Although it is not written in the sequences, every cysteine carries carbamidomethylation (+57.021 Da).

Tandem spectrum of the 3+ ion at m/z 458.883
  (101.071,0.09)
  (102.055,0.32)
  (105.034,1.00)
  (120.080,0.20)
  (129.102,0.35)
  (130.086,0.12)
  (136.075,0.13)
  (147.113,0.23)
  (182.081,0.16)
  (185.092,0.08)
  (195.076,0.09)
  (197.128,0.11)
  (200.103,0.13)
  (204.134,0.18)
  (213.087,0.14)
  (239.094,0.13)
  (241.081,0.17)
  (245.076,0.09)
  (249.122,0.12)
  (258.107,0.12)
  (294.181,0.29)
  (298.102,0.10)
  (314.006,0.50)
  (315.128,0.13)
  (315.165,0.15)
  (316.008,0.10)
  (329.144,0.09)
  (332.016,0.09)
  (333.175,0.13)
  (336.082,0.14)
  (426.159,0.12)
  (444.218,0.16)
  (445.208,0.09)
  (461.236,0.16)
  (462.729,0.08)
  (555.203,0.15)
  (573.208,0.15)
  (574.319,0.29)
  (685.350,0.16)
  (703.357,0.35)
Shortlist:
- EDAQEVELQEGK, 99%
Formula: C56H91N15O25; Intensity explained: 45%; From protein: A-kinase anchor protein 12 (AKAP12, Q02952); Protein positions: 1739-1750; Species: Homo sapiens; Observed mass: 1373.627 Da
Fragment ions:
  (101.071,0.09) imm(Q)
  (102.055,0.32) a1
  (105.034,1.00) ?
  (120.080,0.20) ?
  (129.102,0.35) y1-18
  (130.086,0.12) y1-17
  (136.075,0.13) ?
  (147.113,0.23) y1
  (182.081,0.16) ?
  (185.092,0.08) ?
  (195.076,0.09) ?
  (197.128,0.11) ?
  (200.103,0.13) ?
  (204.134,0.18) y2
  (213.087,0.14) ?
  (239.094,0.13) ?
  (241.081,0.17) ?
  (245.076,0.09) b2
  (249.122,0.12) ?
  (258.107,0.12) ?
  (294.181,0.29) ?
  (298.102,0.10) b3-18
  (314.006,0.50) ?
  (315.128,0.13) int(DAQ)
  (315.165,0.15) y3-18
  (316.008,0.10) ?
  (329.144,0.09) int(AQE)
  (332.016,0.09) ?
  (333.175,0.13) y3
  (336.082,0.14) ?
  (426.159,0.12) b4-18
  (444.218,0.16) ?
  (445.208,0.09) ?
  (461.236,0.16) y4
  (462.729,0.08) ?
  (555.203,0.15) b5-18
  (573.208,0.15) b5
  (574.319,0.29) y5
  (685.350,0.16) y6-18
  (703.357,0.35) y6

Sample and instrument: The sample was obtained from Homo sapiens. The sample: material: colorectal tissue, microdissected cells (FFPE); clinical group: normal mucosa. For digestion, trypsin was used. Peptides were fragmented with HCD.